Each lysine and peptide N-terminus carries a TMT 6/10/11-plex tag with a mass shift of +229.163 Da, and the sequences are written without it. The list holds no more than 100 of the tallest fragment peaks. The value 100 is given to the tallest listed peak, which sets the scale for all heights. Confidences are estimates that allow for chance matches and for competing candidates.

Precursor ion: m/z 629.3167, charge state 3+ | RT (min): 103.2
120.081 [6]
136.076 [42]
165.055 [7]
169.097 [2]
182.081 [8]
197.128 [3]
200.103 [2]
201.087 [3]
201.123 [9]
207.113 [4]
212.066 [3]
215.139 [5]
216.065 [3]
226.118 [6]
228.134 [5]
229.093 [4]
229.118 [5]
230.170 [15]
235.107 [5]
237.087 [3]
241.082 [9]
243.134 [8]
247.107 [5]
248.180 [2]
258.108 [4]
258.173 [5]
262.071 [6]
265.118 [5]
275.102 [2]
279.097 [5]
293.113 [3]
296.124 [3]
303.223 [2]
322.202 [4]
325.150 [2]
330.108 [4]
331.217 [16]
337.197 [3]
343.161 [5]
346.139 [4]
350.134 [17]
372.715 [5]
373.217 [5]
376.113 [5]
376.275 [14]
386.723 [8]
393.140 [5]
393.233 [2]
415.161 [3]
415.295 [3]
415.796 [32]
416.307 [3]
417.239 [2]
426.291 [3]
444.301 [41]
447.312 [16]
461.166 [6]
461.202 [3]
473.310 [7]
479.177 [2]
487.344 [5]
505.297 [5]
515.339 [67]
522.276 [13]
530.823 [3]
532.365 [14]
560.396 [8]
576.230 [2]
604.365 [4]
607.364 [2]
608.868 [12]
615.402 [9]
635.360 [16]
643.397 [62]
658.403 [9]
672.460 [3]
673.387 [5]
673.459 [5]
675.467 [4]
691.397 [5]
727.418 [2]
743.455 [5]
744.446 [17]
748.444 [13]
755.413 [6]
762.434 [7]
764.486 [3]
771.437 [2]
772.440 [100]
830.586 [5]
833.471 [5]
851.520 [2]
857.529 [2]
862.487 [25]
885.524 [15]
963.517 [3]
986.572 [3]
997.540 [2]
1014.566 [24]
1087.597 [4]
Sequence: TIAQELEYADLNNY
ID confidence: 0.99
Modifications: only the fixed ones; Elemental formula: C81[13C]4H129N18[15N]O29; Calculated monoisotopic mass: 1884.9308 Da; Bond coverage: 9 of 13; Taxon: Drosophila melanogaster
Ions assigned: y1 at 182.08, y2 at 296.12, b1 at 331.22, b2 at 444.30, b3 at 515.34, b4 at 643.40, b5 at 772.44, b6 at 885.52, b7 at 1014.57, y2-NH3 at 279.10, y3-NH3 at 393.14, b2-H2O at 426.29, b5-NH3 at 755.41, b7-NH3 at 997.54, a1 at 303.22, a2 at 416.31, a3 at 487.34, a4 at 615.40, a5 at 744.45, a6 at 857.53, a7 at 986.57, int(AQ) at 200.10, int(DL-CO) at 201.12, int(YA-CO) at 207.11, int(EL-CO) at 215.14, int(LN) at 228.13, int(NN) at 229.09, int(DL) at 229.12, int(YA) at 235.11, int(EL) at 243.13, int(QE) at 258.11, int(EY-CO) at 265.12, int(EY-H2O) at 275.10, int(EY) at 293.11, int(DLN) at 343.16, int(YAD) at 350.13, int(EYAD) at 479.18, imm(Y) at 136.08, whole tag at 230.17

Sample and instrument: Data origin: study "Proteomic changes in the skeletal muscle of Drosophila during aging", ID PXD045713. Taxonomy: Drosophila melanogaster. Recorded for this sample: run type: fraction series; strain: w1118; material: thorax (skeletal muscle), male; mixed conditions: age 1 week and 8 weeks; fraction: 7. Proteins were cut into peptides with trypsin. Instrument used: Orbitrap Fusion. Fragmentation used: HCD.